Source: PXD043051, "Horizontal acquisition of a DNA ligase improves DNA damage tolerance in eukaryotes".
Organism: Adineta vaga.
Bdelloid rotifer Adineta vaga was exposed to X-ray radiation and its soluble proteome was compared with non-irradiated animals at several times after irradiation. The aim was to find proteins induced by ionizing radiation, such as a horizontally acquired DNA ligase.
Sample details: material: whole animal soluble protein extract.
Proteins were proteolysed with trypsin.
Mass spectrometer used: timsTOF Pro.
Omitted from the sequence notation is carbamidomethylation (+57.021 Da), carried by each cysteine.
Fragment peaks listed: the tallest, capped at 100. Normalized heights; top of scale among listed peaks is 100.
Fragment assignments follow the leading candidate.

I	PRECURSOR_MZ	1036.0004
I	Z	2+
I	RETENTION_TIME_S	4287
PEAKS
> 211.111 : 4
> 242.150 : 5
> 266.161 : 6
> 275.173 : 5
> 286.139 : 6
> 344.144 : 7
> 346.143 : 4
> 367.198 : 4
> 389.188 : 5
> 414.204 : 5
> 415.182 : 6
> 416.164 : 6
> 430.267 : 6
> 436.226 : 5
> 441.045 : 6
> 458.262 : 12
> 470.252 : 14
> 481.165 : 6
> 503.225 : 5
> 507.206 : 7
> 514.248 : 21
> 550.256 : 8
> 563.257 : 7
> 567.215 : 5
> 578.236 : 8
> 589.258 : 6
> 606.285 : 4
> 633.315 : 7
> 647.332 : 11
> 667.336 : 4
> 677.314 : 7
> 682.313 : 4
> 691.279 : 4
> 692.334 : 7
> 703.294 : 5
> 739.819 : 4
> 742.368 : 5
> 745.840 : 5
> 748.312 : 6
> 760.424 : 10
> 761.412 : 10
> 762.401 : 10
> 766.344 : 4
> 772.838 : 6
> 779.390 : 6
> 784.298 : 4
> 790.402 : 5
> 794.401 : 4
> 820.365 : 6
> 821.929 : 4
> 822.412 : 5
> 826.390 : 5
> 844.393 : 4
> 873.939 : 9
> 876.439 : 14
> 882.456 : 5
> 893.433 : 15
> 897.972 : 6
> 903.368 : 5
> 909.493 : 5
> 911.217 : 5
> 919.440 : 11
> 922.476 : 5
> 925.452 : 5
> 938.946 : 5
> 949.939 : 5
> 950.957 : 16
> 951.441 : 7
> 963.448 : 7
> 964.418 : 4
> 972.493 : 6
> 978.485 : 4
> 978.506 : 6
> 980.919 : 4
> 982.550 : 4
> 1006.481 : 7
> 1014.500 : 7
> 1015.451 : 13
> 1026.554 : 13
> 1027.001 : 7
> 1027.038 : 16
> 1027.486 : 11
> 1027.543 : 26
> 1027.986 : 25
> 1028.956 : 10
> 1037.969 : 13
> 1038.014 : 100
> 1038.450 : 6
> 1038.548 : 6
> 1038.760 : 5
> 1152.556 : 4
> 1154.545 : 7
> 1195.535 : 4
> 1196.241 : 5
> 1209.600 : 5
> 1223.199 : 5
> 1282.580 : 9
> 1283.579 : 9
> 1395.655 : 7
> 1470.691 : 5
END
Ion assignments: 470.252 = y3 | 633.315 = y4 | 761.412 = y5 | 876.439 = y6 | 1152.556 = y8 | 893.433 = y13^2 | 950.957 = y14^2 | 286.139 = b3 | 514.248 = b5 | 677.314 = b6 | 790.402 = b7 | 919.440 = b8 | 1195.535 = b10 | 266.161 = y2-H2O | 367.198 = b4-H2O | 762.401 = a7 | 1027.001 = prec-H2O^2 | 1027.486 = prec-NH3^2 | 1027.986 = prec-NH3^2 M+1
Ranking:
* VADVEYLEFEDKYWHK, 99%
Modifications: none
Precursor mass error: +6.2 ppm
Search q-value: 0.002
Order not shown by the fragments: V1-A2, V4-E5, F9-E10, W14-K16